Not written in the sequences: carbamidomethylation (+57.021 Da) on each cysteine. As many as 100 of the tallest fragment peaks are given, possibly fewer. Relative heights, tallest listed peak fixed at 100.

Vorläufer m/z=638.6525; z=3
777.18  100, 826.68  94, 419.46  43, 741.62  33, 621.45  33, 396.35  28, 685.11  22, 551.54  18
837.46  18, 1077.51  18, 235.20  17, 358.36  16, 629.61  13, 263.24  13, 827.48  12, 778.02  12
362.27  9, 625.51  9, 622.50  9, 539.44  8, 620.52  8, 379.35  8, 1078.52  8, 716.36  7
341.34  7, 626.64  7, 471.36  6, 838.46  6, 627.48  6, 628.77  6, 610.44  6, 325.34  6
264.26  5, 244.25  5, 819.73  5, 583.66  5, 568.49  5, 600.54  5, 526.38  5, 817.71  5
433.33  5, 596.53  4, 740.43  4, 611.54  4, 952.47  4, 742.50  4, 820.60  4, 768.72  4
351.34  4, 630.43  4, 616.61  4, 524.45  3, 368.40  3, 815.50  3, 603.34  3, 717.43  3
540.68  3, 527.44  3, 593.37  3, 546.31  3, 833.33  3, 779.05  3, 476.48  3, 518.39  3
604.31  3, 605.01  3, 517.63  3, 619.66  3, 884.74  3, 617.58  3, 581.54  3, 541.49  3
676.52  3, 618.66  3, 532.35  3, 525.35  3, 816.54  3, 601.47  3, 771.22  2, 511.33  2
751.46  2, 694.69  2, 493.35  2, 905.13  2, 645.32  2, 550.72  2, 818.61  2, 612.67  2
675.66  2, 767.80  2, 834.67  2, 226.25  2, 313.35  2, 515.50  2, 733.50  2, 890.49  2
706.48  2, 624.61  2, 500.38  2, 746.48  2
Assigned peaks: 235.20 (a2), 263.24 (b2), 362.27 (b3), 396.35 (y3-NH3), 419.46 (y7^2+), 433.33 (b4), 526.38 (y4), 539.44 (b9^2+), 546.31 (b5), 551.54 (y14^3+), 625.51 (y5), 685.11 (y11^2+), 706.48 (b6), 740.43 (y6), 741.62 (y12^2+), 777.18 (y13^2+), 826.68 (y14^2+), 837.46 (y7), 838.46 (y7 iso1), 952.47 (y8), 1077.51 (b9), 1078.52 (b9 iso1)
Possible identities:
#1 DFVALCQKDPDVLHEK (prob. 99%)
Modifications: only the fixed ones; Molecular formula: C84H132N22O27S; Theoretical neutral mass: 1912.9353 Da; Precursor mass error: +0.2 ppm; Share of listed intensity explained: 57%; Order not fixed by the main ion series: D1-F2, Q7-K8, L13-K16

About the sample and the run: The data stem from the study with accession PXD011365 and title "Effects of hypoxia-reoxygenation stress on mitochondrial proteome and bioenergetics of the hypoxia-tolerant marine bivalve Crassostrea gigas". The sample was prepared from Magallana gigas. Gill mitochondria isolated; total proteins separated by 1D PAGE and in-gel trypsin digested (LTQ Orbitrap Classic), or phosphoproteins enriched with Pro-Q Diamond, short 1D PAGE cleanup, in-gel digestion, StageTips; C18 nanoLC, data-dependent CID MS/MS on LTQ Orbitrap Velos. Experimental condition: material: gill mitochondria; extract: phosphoprotein-enriched mitochondrial proteins. Protease: trypsin. MS2 resolution: low (0.5 m/z tolerance).